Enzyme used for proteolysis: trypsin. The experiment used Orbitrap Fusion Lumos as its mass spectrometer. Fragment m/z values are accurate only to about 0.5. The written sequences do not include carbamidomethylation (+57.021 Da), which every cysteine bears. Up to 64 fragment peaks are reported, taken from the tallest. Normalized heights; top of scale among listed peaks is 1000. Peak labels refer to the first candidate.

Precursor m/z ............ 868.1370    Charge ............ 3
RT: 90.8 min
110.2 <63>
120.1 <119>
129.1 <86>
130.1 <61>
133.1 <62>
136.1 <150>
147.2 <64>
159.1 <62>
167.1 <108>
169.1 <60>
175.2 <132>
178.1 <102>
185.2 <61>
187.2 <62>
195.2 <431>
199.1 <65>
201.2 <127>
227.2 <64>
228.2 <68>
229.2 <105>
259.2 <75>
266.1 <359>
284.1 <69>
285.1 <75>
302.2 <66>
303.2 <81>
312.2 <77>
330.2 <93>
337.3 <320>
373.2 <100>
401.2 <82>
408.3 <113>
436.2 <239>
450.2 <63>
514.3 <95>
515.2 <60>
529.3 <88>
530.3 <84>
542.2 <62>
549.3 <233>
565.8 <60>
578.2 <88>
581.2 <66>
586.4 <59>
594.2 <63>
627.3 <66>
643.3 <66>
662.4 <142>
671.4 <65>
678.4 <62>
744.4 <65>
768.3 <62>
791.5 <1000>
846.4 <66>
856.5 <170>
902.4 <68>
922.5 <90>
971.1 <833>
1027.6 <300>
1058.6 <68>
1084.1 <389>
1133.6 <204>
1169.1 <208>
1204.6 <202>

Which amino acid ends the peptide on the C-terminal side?
R, that is, arginine.

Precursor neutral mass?
Computed: 2601.389 Da. Method: (m/z − 1.00728) × 3.

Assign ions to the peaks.
175.2 -> y1 +R, 856.5 -> y7, 678.4 -> y11(2+), 791.5 -> y13(2+) +PE, 922.5 -> y15(2+) +FD, 971.1 -> y16(2+) +P, 1027.6 -> y17(2+) +L, 1084.1 -> y18(2+) +L, 1133.6 -> y19(2+) +V, 1169.1 -> y20(2+) +A, 1204.6 -> y21(2+) +A, 195.2 -> b2 +GH, 266.1 -> b3 +A, 337.3 -> b4 +A, 169.1 -> b4(2+), 436.2 -> b5 +V, 549.3 -> b6 +L, 662.4 -> b7 +L, 627.3 -> y5-NH3, 167.1 -> a2, 408.3 -> a5, 110.2 -> imm(H), 120.1 -> imm(F)

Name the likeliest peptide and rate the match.
#1 GHAAVLLPFDPERDEVVLVEQIR (99%)

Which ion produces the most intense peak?
mz=791.5; ion=y13(2+); description=the last 13 residues (PERDEVVLVEQIR), charge 2+

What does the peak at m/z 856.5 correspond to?
The identity of the m/z 856.5 peak is y7: the last 7 residues (VLVEQIR), charge 1+.

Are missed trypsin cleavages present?
1 missed, following R13.

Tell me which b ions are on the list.
b2, b3, b4, b5, b6 and b7.